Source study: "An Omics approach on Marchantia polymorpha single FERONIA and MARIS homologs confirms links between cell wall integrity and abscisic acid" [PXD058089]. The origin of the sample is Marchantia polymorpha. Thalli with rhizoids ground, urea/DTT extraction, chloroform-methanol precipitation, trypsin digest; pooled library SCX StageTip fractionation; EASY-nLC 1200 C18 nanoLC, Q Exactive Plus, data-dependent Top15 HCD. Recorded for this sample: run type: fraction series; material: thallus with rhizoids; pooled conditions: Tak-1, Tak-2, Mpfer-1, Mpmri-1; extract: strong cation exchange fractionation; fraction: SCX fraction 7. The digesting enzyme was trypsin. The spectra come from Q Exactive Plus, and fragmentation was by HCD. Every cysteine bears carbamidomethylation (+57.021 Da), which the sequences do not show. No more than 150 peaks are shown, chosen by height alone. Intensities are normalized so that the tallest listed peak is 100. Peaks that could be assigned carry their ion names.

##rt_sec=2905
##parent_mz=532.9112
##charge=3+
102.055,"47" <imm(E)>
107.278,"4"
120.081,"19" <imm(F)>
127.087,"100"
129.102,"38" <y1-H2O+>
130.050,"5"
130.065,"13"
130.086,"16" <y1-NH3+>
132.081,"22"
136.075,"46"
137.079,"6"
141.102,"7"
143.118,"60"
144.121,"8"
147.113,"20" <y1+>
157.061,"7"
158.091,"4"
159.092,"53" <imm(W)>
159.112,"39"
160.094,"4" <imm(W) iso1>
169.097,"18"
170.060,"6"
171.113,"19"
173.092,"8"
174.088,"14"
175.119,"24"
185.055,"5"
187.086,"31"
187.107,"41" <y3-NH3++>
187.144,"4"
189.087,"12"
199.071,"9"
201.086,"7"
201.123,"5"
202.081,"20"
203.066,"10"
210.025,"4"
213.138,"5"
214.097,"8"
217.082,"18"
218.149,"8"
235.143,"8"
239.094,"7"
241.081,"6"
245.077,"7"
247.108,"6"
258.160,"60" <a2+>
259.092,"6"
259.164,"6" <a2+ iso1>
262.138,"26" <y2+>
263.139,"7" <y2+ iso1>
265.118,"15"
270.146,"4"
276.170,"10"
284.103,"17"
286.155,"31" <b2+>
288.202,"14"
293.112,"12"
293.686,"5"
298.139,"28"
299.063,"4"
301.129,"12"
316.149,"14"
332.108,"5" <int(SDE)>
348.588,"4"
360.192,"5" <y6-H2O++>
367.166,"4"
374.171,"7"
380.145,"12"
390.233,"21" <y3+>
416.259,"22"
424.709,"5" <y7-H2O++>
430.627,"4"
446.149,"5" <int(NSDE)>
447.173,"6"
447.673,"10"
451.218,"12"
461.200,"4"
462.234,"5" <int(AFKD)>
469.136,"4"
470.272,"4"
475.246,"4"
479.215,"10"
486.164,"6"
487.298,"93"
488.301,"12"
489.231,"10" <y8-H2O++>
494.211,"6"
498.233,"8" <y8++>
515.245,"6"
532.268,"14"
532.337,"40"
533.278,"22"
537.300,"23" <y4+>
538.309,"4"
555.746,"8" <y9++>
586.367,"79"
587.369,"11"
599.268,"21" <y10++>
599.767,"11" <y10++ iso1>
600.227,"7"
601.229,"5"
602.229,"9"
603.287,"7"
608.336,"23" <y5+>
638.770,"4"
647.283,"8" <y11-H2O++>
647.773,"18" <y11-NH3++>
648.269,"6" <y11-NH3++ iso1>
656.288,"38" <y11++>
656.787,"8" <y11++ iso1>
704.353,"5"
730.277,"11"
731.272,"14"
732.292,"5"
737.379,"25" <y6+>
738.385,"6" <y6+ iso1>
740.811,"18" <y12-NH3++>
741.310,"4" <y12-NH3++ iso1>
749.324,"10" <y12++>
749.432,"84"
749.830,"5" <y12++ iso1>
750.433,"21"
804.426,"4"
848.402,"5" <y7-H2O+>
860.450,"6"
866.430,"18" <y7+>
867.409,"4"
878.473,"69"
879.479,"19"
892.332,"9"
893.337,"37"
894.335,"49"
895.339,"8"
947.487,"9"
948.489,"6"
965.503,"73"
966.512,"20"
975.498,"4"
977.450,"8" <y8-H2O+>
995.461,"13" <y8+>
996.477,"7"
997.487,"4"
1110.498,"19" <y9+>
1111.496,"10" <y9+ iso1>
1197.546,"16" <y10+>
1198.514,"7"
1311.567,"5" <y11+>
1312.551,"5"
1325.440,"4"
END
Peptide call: VWNSDEEEAFKDK (very strong)
Mods: none
Formula: C70H101N17O26
Monoisotopic mass: 1595.7104 Da
Mass error: +0.9 ppm
Bonds covered: 12 of 12
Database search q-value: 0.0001
Measured neutral mass: 1595.712 Da
Further peaks fit a co-eluting peptide: VSEYVAQLR, charge 2, m/z 532.79; its peaks: y1+ (175.119), y2+ (288.202), b3+ (316.149), y3+ (416.259), b4+ (479.215), y4+ (487.298), y5+ (586.367), y6+ (749.432), y7+ (878.473), y8+ (965.503)